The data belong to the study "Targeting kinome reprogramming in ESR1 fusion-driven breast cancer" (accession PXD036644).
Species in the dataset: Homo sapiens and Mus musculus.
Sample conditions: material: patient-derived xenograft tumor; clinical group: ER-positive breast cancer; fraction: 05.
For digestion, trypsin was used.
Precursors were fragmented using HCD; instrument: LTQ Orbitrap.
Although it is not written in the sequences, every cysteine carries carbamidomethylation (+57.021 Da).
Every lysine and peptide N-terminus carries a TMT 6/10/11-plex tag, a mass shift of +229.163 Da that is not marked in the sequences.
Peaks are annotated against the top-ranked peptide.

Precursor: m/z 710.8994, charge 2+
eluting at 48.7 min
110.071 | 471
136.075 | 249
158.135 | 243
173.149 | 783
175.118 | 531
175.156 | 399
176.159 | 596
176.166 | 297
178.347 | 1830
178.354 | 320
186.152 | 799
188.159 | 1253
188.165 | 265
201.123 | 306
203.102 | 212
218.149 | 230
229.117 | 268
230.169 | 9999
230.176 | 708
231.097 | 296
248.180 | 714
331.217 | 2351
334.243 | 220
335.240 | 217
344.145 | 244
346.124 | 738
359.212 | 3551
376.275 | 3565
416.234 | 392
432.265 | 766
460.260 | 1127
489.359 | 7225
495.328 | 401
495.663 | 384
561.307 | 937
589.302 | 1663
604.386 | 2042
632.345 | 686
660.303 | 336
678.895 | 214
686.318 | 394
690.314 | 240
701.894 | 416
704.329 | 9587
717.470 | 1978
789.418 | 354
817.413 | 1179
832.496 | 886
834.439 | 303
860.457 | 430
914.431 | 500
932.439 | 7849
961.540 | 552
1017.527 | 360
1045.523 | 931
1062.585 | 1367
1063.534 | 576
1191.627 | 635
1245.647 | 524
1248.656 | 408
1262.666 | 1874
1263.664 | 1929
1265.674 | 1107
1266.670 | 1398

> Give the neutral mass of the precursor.
The calculation (m/z − 1.00728) × 2 returns 1419.784 Da.

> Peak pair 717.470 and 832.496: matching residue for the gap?
The gap amounts to 115.026; the matching residue is aspartate (D) at residue mass 115.027.

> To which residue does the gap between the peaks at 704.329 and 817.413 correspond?
A gap of 113.084 fits leucine or isoleucine (L/I), residue mass 113.084.

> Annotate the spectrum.
tag ion (230.169), b4 (704.329), b6 (932.439), y2 (489.359), y1 (376.275), b1 (359.212), a1 (331.217), y3 (604.386), y4 (717.470), b3 (589.302), y7 (1062.585), b5 (817.413), b2 (460.260), a3 (561.307), b7 (1045.523), y5 (832.496), a2 (432.265), int TED (346.124), y6 (961.540), b6-H2O (914.431), parent-H2O++ (701.894), b4-H2O (686.318), a7 (1017.527), a5 (789.418), int DI-CO (201.123), int TE (231.097), int DI (229.117), int DID (344.145), int TE-CO (203.102)

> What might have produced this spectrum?
ETEDIDLK (prob. 99%)

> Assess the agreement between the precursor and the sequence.
Taking 710.9004 as the calculated m/z, the error equals -1.4 ppm.